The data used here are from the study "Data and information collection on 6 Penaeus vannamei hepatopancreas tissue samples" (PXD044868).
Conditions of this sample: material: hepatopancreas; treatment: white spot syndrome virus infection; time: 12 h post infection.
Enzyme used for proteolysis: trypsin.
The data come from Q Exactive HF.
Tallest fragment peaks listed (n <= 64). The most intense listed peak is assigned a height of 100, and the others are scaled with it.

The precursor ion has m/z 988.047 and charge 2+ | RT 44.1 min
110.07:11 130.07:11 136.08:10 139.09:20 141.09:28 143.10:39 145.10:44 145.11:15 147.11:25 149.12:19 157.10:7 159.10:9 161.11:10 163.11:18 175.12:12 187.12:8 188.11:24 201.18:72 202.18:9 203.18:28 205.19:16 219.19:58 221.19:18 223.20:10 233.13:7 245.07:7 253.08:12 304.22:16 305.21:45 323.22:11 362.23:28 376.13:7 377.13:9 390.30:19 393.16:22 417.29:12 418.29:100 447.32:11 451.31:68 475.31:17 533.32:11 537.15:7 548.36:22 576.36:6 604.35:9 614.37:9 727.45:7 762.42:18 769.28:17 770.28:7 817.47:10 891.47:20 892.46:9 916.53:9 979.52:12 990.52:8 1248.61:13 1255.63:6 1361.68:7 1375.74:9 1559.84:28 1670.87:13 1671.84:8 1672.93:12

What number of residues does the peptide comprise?
Residues: 12.

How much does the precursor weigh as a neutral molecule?
From (m/z − 1.00728) × 2 we get 1974.079 Da.

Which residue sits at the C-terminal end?
Lysine, symbol K.

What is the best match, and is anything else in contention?
(itraq8)-GITADEVEELYK(itraq8)
Est. probability: 99%

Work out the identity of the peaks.
451.31 = y1, 614.37 = y2, 727.45 = y3, 362.23 = b1, 475.31 = b2, 576.36 = b3, 762.42 = b5, 891.47 = b6, 990.52 = b7, 1248.61 = b9, 1361.68 = b10, 447.32 = a2, 548.36 = a3, 979.52 = parent-NH3^2, 136.08 = immonium Y, 305.21 = cleaved tag

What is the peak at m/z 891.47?
That peak, m/z 891.47, is b6: the first 6 residues (GITADE), charge 1+.